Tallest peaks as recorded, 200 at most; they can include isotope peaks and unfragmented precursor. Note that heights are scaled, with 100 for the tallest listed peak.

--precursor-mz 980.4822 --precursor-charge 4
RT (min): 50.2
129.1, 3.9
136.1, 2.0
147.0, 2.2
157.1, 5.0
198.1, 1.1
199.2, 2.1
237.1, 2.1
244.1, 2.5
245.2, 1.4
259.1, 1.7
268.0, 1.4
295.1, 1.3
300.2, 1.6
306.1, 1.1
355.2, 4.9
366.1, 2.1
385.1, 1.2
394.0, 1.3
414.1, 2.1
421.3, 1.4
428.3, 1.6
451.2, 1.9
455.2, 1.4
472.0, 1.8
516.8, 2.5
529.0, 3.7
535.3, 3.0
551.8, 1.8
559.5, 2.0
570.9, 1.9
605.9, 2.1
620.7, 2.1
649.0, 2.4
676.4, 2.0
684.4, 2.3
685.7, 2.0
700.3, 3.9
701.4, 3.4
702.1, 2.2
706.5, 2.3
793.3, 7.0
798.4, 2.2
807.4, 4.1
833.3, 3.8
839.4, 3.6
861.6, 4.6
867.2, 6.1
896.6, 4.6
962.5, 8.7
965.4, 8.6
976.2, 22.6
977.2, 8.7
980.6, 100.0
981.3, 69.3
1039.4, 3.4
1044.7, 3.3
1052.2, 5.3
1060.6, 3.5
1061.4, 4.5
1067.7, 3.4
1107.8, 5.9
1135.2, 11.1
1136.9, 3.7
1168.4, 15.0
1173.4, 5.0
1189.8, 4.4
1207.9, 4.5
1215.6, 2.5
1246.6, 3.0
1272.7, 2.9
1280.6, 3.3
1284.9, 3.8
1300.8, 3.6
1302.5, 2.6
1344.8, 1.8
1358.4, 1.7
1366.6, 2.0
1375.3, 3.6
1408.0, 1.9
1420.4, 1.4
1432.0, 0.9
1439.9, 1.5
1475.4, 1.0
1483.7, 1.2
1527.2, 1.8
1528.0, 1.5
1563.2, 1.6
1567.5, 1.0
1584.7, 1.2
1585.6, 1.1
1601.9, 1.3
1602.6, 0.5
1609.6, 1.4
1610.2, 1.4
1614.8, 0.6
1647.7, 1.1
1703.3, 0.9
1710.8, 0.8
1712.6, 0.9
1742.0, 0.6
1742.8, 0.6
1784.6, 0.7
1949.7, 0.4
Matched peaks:
* 147.0 = y(1)
* 355.2 = y(3)
* 700.3 = y(6)
* 1584.7 = y(14)
* 793.3 = y(14) 2+
* 1949.7 = y(17)
* 1135.2 = y(20) 2+
* 867.2 = y(23) 3+
* 300.2 = b(3)
* 428.3 = b(4)
* 1060.6 = b(9)
* 1173.4 = b(10)
* 1168.4 = b(20) 2+
* 1610.2 = b(28) 2+
* 129.1 = y(1)-H2O
* 1302.5 = b(11)-H2O
* 157.1 = a(2)
* 976.2 = p-H2O 4+
* 136.1 = imm Y
* 1585.6 = y(14) isotope
Putative IDs:
* ALDQFKEEVIFSDKGYVVEHPTSQQETISEEHAK, 90%
Modifications: none
Molecular formula: C173H264N44O60
Theoretical neutral mass: 3917.8959 Da
Share of listed intensity explained: 22%
Bond coverage: 11 of 33
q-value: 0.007
Measured neutral mass: 3917.900 Da
Residues the ladder does not order: A1-D3, F5-V9, S12-K14, G15-V17, V18-H20, P21-I28, S29-E31, H32-A33

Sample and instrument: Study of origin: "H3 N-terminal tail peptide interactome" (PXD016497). The sample was taken from Xenopus laevis. The sample: material: egg extract; extract: biotinylated H3.3 N-terminal tail peptide pull-down, streptavidin beads. The digest was prepared with trypsin. MS instrument: Orbitrap Fusion | fragmentation: HCD. Fragment tolerance: 0.5 m/z.